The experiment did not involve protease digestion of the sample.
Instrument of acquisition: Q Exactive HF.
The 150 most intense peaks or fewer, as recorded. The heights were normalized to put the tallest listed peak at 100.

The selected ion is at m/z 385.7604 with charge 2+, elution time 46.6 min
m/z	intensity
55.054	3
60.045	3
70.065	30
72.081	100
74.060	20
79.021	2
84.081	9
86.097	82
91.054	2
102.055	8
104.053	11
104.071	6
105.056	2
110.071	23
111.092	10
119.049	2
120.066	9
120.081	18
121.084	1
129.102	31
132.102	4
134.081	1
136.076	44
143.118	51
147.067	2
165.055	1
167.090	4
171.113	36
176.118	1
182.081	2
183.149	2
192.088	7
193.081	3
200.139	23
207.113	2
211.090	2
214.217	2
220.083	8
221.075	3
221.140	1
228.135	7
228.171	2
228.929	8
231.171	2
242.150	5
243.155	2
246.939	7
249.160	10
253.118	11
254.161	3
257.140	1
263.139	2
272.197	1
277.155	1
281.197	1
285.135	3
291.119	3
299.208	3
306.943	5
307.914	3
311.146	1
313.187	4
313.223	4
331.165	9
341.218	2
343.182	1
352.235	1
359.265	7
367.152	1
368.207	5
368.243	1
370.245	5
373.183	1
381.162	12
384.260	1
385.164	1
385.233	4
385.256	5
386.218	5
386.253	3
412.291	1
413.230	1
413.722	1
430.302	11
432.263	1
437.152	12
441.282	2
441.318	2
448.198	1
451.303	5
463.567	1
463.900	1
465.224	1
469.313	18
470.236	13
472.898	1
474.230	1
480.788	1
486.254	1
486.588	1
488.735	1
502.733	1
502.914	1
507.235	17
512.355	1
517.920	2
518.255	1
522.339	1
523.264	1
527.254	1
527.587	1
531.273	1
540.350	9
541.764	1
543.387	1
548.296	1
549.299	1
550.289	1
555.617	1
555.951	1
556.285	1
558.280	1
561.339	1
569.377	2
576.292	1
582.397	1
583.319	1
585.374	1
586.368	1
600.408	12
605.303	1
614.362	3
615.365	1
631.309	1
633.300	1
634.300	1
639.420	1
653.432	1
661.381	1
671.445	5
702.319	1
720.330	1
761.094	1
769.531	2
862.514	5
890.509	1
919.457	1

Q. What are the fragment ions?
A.
- y1 +L, 132.102
- y2 +V, 231.171
- y3 +K, 359.265
- y4 +A, 430.302
- y5 +I, 543.387
- y5(2+), 272.197
- y6 +G, 600.408
- y7 +A, 671.445
- b2 +VA, 171.113
- b3 +G, 228.135
- b4 +I, 341.218
- b6 +AK, 540.350
- b7 +V, 639.420
- y4-18, 412.291
- b6-18, 522.339
- a2, 143.118
- a3, 200.139
- a4, 313.223
- a6, 512.355
- internal KV, 228.171
- internal AGI, 242.150
- internal AKV, 299.208
- internal AGIA, 313.187
- internal GIAK, 370.245
- imm(V), 72.081
- imm(K-17), 84.081
- imm(L/I), 86.097
- internal AGI 13C, 243.155

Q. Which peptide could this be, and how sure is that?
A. VAGIAKVL
Certainty: fairly high, 90%
Other candidates: VALGAKVL, very low, 5%
Different peptides fit this precursor.

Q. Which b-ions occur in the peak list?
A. b2, b3, b4, b6 and b7.

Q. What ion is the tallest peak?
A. The ion at m/z 72.081 is imm(V), corresponding to the immonium ion of valine.

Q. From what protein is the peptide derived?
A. Electron transfer flavoprotein subunit alpha, mitochondrial (ETFA, P13804, Homo sapiens), residues 70 to 77.

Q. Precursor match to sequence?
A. Calculated m/z: 385.7604; error: +0.1 ppm.